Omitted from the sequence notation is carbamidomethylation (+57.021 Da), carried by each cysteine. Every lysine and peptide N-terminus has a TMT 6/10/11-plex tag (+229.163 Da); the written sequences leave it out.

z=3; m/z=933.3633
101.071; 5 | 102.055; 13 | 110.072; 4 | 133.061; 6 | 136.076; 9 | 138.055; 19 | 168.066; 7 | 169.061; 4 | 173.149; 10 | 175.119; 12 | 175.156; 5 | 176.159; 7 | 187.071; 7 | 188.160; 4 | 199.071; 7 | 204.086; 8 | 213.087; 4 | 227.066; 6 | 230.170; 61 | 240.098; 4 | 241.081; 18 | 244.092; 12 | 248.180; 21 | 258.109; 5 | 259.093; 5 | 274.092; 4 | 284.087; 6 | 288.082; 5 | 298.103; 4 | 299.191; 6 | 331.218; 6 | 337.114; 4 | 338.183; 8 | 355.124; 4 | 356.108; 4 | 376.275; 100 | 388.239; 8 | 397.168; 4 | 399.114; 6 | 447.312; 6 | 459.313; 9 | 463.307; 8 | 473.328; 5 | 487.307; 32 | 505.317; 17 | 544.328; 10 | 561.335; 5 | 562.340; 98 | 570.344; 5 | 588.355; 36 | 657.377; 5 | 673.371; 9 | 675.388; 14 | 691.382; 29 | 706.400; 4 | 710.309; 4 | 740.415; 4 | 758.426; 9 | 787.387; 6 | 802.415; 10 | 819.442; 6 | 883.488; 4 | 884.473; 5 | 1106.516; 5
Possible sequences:
1. TGVTST[Phospho]S[Phospho]DS[Phospho]EEEGDDQEGEK	good
2. TGVTS[Phospho]TS[Phospho]DS[Phospho]EEEGDDQEGEK	speculative
The site of the modification is ambiguous.
Modified residues: phosphorylation on T6, phosphorylation on S7 and phosphorylation on S9; Chemical formula: C96[13C]8H169N24[15N]2O57P3; Monoisotopic mass: 2797.0547 Da; Explained intensity: 70%; From protein: PC4 and SFRS1-interacting protein (PSIP1, O75475); Location: 267-286; Protein's organism: Homo sapiens
Fragment ions for the first candidate: 101.07: Q immonium; 102.06: E immonium; 169.06: internal EG-H2O; 187.07: internal EG; 230.17: cleaved tag; 240.10: internal QE-H2O; 241.08: internal EE-H2O; 244.09: internal DQ; 258.11: internal QE; 259.09: internal EE; 288.08: internal GDD; 331.22: b1+; 376.28: y1+; 388.24: b2+; 459.31: a3+; 487.31: b3+; 505.32: y2+; 544.33: y3-H2O+; 562.34: y3+; 570.34: b4-H2O+; 588.36: b4+; 657.38: b5-H2O+; 673.37: y4-H2O+; 675.39: b5+; 691.38: y4+; 758.43: b6-H3PO4+; 802.42: y5-NH3+; 819.44: y5+; 1106.52: y8+

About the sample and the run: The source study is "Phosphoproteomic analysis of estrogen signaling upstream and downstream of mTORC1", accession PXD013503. The specimen is from Homo sapiens. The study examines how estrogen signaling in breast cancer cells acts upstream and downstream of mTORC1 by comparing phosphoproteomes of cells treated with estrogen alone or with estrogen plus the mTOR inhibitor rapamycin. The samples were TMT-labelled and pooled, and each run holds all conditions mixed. Recorded for this sample: strain: MCF-7; material: cells; mixed conditions: estrogen; estrogen plus rapamycin. Spectrometer: Q Exactive.